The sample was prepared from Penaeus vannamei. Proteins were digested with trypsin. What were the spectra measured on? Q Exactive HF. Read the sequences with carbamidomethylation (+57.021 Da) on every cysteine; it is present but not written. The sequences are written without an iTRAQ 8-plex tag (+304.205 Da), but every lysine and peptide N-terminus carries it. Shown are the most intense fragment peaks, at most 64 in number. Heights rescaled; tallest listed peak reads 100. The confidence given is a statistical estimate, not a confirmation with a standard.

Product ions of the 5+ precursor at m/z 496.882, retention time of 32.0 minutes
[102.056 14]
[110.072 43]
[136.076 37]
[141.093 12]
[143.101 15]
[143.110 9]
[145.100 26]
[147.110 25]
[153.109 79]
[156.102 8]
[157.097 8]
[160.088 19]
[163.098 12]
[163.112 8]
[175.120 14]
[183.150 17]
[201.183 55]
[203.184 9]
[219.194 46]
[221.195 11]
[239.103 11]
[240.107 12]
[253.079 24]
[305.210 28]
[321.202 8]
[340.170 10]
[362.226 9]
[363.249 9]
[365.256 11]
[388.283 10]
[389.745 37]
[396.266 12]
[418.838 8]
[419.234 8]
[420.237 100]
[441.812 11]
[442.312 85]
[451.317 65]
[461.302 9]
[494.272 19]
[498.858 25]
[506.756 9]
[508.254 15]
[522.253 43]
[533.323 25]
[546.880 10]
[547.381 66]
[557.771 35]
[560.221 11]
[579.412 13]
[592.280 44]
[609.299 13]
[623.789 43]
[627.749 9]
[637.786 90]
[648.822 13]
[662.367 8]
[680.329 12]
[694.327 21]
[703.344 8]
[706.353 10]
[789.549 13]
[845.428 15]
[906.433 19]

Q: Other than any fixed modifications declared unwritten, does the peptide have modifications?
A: No, none to report.

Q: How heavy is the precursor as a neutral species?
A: The expression (m/z − 1.00728) × 5 evaluates to 2479.374 Da.

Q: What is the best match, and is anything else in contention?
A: DLEEDHACIPLKK (0.99)

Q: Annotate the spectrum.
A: imm. E = 102.06 | imm. H = 110.07 | y4+++ = 365.26 | b1 = 420.24 | y2++ = 442.31 | y1 = 451.32 | y3++ = 498.86 | b6++ = 522.25 | b2 = 533.32 | y4++ = 547.38 | b7++ = 557.77 | b8++ = 637.79 | b3 = 662.37 | b9++ = 694.33 | b5 = 906.43